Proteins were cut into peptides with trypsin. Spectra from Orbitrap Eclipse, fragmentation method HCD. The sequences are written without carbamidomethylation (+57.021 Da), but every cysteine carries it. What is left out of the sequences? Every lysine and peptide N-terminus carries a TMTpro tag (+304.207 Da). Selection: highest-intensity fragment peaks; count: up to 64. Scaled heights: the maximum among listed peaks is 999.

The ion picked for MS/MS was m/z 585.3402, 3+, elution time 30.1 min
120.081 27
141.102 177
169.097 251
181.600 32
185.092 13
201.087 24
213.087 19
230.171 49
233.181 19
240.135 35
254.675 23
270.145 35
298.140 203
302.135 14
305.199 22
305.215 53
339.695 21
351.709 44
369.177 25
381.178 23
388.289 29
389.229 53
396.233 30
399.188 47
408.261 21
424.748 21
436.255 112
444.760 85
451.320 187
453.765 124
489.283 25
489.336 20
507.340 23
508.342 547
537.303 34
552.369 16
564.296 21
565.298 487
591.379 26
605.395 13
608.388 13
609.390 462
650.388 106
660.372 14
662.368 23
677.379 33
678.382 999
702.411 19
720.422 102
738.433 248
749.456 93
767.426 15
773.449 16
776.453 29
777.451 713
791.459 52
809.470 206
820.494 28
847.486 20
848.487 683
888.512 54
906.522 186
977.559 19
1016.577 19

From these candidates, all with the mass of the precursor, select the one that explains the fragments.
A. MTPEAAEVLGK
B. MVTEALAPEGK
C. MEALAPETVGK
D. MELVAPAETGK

D: MELVAPAETGK. Matched b and y ions per candidate: 5 for A, 4 for B, 5 for C and 17 for D.

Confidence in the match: confident
Assigned peaks: 451.32 y1+, 508.34 y2+, 254.68 y2++, 609.39 y3+, 305.20 y3++, 738.43 y4+, 809.47 y5+, 906.52 y6+, 453.77 y6++, 977.56 y7+, 489.28 y7++, 436.26 b1+, 565.30 b2+, 678.38 b3+, 777.45 b4+, 848.49 b5+, 1016.58 b7+, 591.38 y3-H2O+, 720.42 y4-H2O+, 791.46 y5-H2O+, 396.23 y5-H2O++, 888.51 y6-H2O+, 444.76 y6-H2O++, 660.37 b3-H2O+, 408.26 a1+, 537.30 a2+, 650.39 a3+, 749.46 a4+, 820.49 a5+, 141.10 internal-AP-CO, 169.10 internal-AP, 201.09 internal-AE, 240.14 internal-APA, 298.14 internal-PAE, 302.14 internal-AET, 369.18 internal-APAE, 399.19 internal-PAET, 305.22 tag ion